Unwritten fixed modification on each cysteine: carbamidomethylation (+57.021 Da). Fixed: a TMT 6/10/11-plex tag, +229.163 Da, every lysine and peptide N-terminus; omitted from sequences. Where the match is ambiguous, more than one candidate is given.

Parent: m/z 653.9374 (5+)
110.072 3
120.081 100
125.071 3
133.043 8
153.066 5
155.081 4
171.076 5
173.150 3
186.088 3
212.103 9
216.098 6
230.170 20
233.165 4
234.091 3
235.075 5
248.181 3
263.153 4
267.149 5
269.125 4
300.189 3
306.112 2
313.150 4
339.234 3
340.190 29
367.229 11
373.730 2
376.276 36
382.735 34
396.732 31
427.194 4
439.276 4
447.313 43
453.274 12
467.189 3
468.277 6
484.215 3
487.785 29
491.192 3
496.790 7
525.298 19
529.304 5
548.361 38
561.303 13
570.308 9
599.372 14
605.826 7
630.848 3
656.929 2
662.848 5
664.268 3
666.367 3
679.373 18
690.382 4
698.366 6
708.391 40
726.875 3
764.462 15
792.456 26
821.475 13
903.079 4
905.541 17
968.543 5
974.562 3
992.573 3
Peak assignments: 110.072 [imm H], 120.081 [imm F], 133.043 [imm C(cam)], 155.081 [int GP], 186.088 [int AN], 212.103 [int PN], 216.098 [int NT], 230.170 [tag ion], 235.075 [int SM(ox)], 263.153 [b(3)++], 269.125 [int GPN], 306.112 [int SM(ox)A], 313.150 [int PNT], 339.234 [a(1)], 340.190 [b(5)++], 367.229 [b(1)], 376.276 [y(1)], 396.732 [b(6)++], 427.194 [int PNTN], 447.313 [y(2)], 453.274 [b(7)++], 468.277 [b(2)], 484.215 [int PNTNG], 487.785 [b(8)-H2O++], 496.790 [b(8)++], 525.298 [b(3)], 548.361 [y(3)], 561.303 [b(9)-H2O++], 570.308 [b(9)++], 605.826 [b(10)++], 662.848 [b(11)++], 679.373 [b(5)], 690.382 [y(4)-H2O], 698.366 [b(12)++], 708.391 [y(4)], 726.875 [b(13)++], 764.462 [a(6)], 792.456 [b(6)], 821.475 [y(5)], 905.541 [b(7)], 968.543 [y(6)], 974.562 [b(8)-H2O], 992.573 [b(8)]
Suggested sequence: HTGPGILSM(ox)ANAGPNTNGSQFFICTAK (confidence 0.99)
Modifications: oxidation on M9 | Chemical formula: C136[13C]8H227N37[15N]2O43S2 | Theoretical neutral mass: 3264.6425 Da | Precursor mass error: +2.5 ppm | Explained intensity: 85% | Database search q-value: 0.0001 | Residues the ladder does not order: P4-G5, P14-F21

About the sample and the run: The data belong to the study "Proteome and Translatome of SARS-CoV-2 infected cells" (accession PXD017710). The sample derives from Homo sapiens. Sample conditions: run type: fraction series; material: cells; fraction: 8. The peptides come from proteins digested with trypsin. Spectra were recorded on Q Exactive HF using HCD fragmentation.